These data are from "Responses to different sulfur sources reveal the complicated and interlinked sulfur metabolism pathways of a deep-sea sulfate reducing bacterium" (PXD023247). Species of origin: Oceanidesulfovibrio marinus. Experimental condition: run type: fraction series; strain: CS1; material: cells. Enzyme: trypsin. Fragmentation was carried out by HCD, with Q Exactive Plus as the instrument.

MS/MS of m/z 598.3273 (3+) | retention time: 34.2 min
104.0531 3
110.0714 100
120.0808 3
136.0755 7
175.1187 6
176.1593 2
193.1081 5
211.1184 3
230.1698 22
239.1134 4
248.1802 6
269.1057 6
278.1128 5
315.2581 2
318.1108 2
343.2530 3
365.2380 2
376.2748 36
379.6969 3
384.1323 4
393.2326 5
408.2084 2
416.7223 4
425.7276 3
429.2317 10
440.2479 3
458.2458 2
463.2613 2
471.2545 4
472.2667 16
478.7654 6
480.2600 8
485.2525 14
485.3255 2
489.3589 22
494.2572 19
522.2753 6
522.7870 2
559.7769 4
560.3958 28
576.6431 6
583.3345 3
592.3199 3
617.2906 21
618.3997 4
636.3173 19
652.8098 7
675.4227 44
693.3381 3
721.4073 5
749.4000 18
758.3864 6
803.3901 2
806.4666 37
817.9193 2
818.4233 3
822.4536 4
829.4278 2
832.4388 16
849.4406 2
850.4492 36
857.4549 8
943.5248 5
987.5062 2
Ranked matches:
#1 [+229.1629]-YENLTHMDALK[+229.1629]	99%
Calculated monoisotopic mass: 1791.9595 Da
Precursor error: +0.3 ppm
Share of listed intensity explained: 81%
Neutral mass: 1791.960 Da
Fragment matches: 376.27 y1, 489.36 y2, 560.40 y3, 675.42 y4, 806.47 y5, 943.52 y6, 472.27 y6(2+), 522.79 y7(2+), 393.23 b1, 522.28 b2, 636.32 b3, 749.40 b4, 850.45 b5, 987.51 b6, 494.26 b6(2+), 559.78 b7(2+), 617.29 b8(2+), 652.81 b9(2+), 463.26 y6-H2O(2+), 832.44 b5-H2O, 485.25 b6-H2O(2+), 365.24 a1, 721.41 a4, 822.45 a5, 592.32 parent-H2O(3+), 211.12 int. TH-CO, 239.11 int. TH, 269.11 int. HM, 318.11 int. MDA, 384.13 int. HMD, 104.05 imm. M, 110.07 imm. H, 136.08 imm. Y, 230.17 whole tag